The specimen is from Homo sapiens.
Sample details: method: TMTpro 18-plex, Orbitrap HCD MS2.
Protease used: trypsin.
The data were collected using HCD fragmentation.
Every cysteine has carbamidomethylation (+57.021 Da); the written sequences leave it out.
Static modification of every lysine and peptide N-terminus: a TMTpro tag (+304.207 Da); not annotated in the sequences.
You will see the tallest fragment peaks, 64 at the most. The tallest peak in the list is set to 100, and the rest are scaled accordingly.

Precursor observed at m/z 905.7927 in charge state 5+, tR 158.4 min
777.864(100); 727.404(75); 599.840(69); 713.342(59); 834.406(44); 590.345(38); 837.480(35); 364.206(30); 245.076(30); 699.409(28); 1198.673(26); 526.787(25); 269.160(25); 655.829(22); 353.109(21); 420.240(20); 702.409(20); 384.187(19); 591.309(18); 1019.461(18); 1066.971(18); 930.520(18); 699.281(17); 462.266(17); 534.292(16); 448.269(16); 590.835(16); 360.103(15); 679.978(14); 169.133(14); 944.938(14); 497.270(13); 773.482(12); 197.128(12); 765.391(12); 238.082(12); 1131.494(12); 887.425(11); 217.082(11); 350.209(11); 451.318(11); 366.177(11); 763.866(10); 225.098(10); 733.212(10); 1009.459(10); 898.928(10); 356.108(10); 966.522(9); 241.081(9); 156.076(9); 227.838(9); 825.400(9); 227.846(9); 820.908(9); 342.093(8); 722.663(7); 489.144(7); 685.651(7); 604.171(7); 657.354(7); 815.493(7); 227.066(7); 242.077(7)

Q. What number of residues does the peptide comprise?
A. It has 34 residues.

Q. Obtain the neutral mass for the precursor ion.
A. 4523.927 Da, which is the difference m/z − 1.00728 multiplied by 5.

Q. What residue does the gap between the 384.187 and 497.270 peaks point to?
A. Taking the difference yields 113.083, in agreement with leucine or isoleucine (L/I), residue mass 113.084.

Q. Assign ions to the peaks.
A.
269.16  y2
384.19  y3
497.27  y4
1198.67  y8
599.84  y8 2+
657.35  y9 2+
765.39  y11 2+
887.43  y13 2+
944.94  y14 2+
1009.46  y15 2+
1066.97  y16 2+
1131.49  y17 2+
420.24  b1
590.35  b3
727.40  b4
364.21  b4 2+
462.27  b6 2+
526.79  b7 2+
591.31  b8 2+
655.83  b9 2+
713.34  b10 2+
777.86  b11 2+
834.41  b12 2+
898.93  b13 2+
366.18  y3-H2O
590.84  y8-H2O 2+
820.91  y12-H2O 2+
825.40  b12-H2O 2+
1019.46  b16-H3PO4 2+
699.41  a4
169.13  int(PV-CO)
197.13  int(PV)
217.08  int(ES)
227.07  int(ED-H2O)
245.08  int(ED)
342.09  int(DED-H2O)
360.10  int(DED)
489.14  int(EDED)
699.28  int(PVEEED)
702.41  int(DPGK)
815.49  int(PGKDL)
930.52  int(PGKDLD)

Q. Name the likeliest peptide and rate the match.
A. DLGHPVEEEDELES[Phospho]GDQEDEDDESEDPGKDLDHI
Probability correct: 99%
Close rivals: -

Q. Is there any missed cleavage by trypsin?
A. After K29; 1 in total.

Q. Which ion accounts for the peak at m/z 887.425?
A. The identity of the m/z 887.425 peak is y13 2+: the last 13 residues (DESEDPGKDLDHI), charge 2+.